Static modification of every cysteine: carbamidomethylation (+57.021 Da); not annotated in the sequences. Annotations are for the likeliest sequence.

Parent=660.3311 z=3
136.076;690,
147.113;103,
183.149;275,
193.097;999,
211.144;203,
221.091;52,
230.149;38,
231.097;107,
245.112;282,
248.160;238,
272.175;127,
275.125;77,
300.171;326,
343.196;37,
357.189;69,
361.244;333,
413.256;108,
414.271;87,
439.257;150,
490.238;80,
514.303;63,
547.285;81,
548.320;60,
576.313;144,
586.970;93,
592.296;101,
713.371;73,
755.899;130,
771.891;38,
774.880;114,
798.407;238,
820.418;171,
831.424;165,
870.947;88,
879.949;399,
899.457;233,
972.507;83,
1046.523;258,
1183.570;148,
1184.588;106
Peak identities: 798.407 y8, 899.457 y9 +T, 1046.523 y10 +F, 1183.570 y11 +H, 592.296 y11^2, 774.880 y14^2 +LDH, 831.424 y15^2 +L, 879.949 y16^2 +P, 586.970 y16^3, 221.091 b2 +GY, 231.097 y2-18, 870.947 y16-18^2, 193.097 a2, 183.149 PL-28 internal, 211.144 PL internal, 275.125 HH internal, 439.257 PLLD internal, 576.313 PLLDH internal, 713.371 PLLDHH internal, 136.076 immonium Y
Peptide candidates:
  GYPLLDHHFTPRPGAAET, probability 90%
Modifications: none | Calculated monoisotopic mass: 1977.9697 Da | Precursor error: +0.9 ppm | Explained intensity: 64% | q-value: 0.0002 | Order not fixed by the main ion series: G1-Y2, L5-H7, P11-T18

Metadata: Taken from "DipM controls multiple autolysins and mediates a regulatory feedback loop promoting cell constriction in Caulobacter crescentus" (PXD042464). Derived from Caulobacter vibrioides. Conditions of this sample: strain: NA1000 derivative; material: cells; extract: anti-FLAG co-immunoprecipitation after formaldehyde crosslinking. Protease: trypsin. Precursors were fragmented using HCD; instrument: Q Exactive Plus.